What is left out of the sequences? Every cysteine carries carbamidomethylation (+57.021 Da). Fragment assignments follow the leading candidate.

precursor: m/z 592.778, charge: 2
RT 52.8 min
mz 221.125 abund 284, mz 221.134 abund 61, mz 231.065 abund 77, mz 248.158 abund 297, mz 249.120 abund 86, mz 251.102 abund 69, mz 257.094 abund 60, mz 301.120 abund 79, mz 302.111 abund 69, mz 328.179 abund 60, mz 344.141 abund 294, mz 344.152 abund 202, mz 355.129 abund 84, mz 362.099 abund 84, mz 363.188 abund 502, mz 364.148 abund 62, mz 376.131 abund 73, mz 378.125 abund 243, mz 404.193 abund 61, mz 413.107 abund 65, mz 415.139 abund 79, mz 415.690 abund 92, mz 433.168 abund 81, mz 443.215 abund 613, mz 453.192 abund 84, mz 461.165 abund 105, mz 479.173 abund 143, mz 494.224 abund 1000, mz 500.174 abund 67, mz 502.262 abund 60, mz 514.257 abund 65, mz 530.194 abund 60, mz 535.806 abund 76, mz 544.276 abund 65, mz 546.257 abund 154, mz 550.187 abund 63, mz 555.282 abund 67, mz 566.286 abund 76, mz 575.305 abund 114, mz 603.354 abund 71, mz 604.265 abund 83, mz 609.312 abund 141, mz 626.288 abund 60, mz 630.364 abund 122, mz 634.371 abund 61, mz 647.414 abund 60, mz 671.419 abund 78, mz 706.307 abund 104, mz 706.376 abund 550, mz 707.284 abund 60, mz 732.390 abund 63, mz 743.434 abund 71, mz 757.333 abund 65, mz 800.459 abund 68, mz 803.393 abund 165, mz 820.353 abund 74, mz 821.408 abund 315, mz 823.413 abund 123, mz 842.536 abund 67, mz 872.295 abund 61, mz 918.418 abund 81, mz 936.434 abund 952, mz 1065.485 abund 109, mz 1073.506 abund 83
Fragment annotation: y2 (248.158); y3 (363.188); y4 (494.224); y6 (706.376); y7 (821.408); y8 (936.434); b2 (249.120); b3 (364.148); b4 (479.173); y7-18 (803.393); y8-18 (918.418); y9-18 (1065.485); b4-18 (461.165); a2 (221.125); int DDI (344.141); int FDD (378.125)
Peptide call: TFDDIVMDTK - 0.99
PTMs: none
Matched intensity: 54%
Cleavages seen: 6 of 9
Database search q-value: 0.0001
Residues the ladder does not order: T1-F2, I5-V6, T9-K10

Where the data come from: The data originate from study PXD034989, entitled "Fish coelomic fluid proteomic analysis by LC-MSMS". The proteins had been digested by trypsin. Measured on timsTOF Pro.